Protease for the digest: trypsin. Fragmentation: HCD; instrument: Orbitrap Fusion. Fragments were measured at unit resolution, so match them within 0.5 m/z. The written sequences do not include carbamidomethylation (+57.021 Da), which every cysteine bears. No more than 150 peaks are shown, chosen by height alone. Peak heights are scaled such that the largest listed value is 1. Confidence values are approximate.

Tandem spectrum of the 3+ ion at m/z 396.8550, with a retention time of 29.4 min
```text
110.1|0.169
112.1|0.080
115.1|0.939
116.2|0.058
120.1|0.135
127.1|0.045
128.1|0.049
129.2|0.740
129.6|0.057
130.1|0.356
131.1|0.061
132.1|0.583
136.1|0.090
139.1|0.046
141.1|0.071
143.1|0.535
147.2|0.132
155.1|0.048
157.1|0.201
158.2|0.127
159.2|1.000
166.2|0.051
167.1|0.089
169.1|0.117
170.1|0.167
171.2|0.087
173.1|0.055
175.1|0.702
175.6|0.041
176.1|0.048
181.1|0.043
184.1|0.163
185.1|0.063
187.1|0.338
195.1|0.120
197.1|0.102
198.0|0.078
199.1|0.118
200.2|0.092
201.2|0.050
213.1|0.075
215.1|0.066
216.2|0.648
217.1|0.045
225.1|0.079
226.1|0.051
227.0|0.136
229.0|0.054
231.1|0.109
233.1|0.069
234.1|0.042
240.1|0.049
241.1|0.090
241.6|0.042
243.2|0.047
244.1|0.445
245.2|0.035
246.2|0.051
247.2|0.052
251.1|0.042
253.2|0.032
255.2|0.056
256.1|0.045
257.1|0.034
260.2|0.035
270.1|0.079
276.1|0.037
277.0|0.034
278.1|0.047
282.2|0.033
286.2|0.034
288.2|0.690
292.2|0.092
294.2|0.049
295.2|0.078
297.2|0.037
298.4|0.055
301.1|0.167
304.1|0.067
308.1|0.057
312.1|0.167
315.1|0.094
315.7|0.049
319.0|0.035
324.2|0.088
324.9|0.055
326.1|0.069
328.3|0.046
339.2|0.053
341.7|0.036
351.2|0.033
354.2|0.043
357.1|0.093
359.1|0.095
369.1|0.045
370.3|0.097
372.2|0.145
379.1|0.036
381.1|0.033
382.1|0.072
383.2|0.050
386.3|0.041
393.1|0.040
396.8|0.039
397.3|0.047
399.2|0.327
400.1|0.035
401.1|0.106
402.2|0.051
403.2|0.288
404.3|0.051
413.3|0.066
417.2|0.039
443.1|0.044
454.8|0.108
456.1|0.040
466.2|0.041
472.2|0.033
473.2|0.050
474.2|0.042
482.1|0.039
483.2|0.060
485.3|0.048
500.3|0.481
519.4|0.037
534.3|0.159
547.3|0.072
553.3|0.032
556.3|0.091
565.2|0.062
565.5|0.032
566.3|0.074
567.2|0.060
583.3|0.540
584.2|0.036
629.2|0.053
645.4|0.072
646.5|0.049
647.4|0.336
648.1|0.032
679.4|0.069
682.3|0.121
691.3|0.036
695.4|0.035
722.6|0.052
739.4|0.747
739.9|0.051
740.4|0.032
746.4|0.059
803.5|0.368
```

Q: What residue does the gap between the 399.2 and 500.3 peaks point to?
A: Observed 101.1, residue mass 101.0, matched to threonine (T).

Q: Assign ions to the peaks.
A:
175.1	y(1)
312.1	y(2)
399.2	y(3)
500.3	y(4)
647.4	y(5)
324.2	y(5)++
746.4	y(6)
803.5	y(7)
143.1	b(2)
386.3	b(4)
115.1	a(2)
110.1	H immonium
159.2	W immonium
400.1	y(3) isotope

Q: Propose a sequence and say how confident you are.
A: AAGWGVM(ox)TSHR (prob. 99%)

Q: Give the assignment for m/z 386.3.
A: m/z 386.3 is due to b(4), that is, the first 4 residues (AAGW), charge 1+.